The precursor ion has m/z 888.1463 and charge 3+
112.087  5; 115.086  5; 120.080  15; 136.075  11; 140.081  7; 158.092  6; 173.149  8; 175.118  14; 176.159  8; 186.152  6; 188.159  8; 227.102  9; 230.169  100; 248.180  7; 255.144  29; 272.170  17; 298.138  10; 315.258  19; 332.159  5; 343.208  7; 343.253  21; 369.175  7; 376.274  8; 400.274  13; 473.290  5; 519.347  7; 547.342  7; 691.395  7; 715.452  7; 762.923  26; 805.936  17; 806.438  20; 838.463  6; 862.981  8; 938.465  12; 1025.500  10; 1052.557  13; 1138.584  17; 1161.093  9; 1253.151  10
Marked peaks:
175.12  y1
272.17  y2
343.21  y3
938.47  y8
1025.50  y9
1138.58  y10
805.94  y12^2
343.25  b1
400.27  b2
547.34  b3
691.40  b5
838.46  b6
1052.56  b8
762.92  b10^2
862.98  b12^2
158.09  y1-17
255.14  y2-17
315.26  a1
519.35  a3
332.16  internal SPF
473.29  internal DK[TMT6plex]
112.09  imm R-17
120.08  imm F
136.08  imm Y
230.17  cleaved tag
806.44  y12^2+i
Leading candidate: [TMT6plex]-LGFGSFVDK[TMT6plex]DISPFSYTAPR
Match confidence: 0.99
Modified residues: a TMT 6/10/11-plex tag on the N-terminus and a TMT 6/10/11-plex tag on K9
Chemical formula: C119[13C]8H190N26[15N]2O34
Theoretical neutral mass: 2661.4208 Da
Intensity explained: 79%
Bond coverage: 12 of 19
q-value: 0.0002
Taxon: Mus musculus
Observed mass: 2661.417 Da
Residues whose order the peaks leave open: G4-S5, V7-D8, K9-D10, P13-T17

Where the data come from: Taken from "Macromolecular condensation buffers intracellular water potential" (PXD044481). Sample source (organism): Mus musculus. The sample: material: primary lung fibroblasts; tmt channels: control, hypoosmotic, hyperosmotic, low temperature, high temperature (duplicates) mixed in one run. The peptides come from proteins digested with trypsin. The spectra come from Q Exactive, and fragmentation was by HCD.